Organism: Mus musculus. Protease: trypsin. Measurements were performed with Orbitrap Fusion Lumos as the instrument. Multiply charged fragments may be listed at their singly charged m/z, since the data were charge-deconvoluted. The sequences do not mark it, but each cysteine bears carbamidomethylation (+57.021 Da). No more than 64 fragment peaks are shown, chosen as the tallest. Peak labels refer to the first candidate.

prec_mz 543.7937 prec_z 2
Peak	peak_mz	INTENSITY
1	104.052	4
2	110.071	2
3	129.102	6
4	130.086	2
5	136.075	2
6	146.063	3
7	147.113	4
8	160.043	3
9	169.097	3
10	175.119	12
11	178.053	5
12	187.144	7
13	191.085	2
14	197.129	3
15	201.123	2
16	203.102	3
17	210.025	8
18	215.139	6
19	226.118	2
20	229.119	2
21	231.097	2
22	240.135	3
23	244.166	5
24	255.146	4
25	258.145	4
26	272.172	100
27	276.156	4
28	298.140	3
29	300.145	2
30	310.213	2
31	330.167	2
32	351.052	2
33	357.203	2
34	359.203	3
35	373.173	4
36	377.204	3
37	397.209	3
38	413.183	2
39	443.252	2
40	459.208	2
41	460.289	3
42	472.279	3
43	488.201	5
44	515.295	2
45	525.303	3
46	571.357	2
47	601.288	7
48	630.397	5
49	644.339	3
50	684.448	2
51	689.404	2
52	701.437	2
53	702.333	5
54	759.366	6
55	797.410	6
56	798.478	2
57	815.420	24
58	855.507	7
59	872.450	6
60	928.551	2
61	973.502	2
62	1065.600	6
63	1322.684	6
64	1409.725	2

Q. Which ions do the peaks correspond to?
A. 272.172: y(2); 815.420: b(7); 175.119: y(1); 187.144: a(2); 759.366: y(6); 872.450: y(7); 215.139: b(2); 797.410: b(7)-H2O; 488.201: internal DEKD; 258.145: internal EK; 373.173: internal DEK; 255.146: y(2)-NH3; 197.129: b(2)-H2O; 240.135: internal EK-H2O; 644.339: y(5); 310.213: b(3)-H2O; 443.252: b(4); 330.167: internal TLD; 201.123: internal LD-CO; 229.119: internal LD; 515.295: y(4); 973.502: y(8); 459.208: internal TLDE

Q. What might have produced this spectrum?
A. LTLDEKDPR
Match probability: 99%
Other candidates: none close

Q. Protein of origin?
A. Small ribosomal subunit protein uS4 (Rps9, Q6ZWN5), residues 61 to 69.